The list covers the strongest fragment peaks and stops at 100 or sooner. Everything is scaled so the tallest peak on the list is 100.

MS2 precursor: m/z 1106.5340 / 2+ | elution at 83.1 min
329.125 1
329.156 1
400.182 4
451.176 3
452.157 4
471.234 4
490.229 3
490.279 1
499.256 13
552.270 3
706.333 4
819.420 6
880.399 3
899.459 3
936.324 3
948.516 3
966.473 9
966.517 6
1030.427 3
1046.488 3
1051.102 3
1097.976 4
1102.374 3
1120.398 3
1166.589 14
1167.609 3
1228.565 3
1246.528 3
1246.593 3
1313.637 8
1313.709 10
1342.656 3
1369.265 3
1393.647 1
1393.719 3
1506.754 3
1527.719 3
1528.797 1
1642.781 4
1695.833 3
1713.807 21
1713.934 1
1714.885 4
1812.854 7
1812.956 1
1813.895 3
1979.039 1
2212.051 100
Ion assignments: 706.333 = y6; 819.420 = y7 +I; 966.473 = y8 +F; 1166.589 = y10 +SL; 1313.637 = y11 +F; 1642.781 = y14 +DDV; 1713.807 = y15 +A; 400.182 = b4; 499.256 = b5 +V; 1046.488 = b10; 1246.593 = b12 +SL; 1393.647 = b13 +F; 1506.754 = b14 +I; 1695.833 = y15-H2O; 552.270 = b6-H2O; 1228.565 = b12-H2O; 2212.051 = p
Proposed peptide: EAQAVADDVFSLFISEEVDK
Conf.: highly likely, 90%
Competing matches: none
Calculated mass: 2211.0583 Da
Matched intensity: 68%
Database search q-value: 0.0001
Residues the ladder does not order: E1-A4, D7-V9, S11-L12, S15-K20

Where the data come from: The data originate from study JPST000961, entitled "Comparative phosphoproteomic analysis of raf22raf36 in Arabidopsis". organism=Arabidopsis thaliana. Protein cleavage by trypsin. Instrument of acquisition: TripleTOF 5600.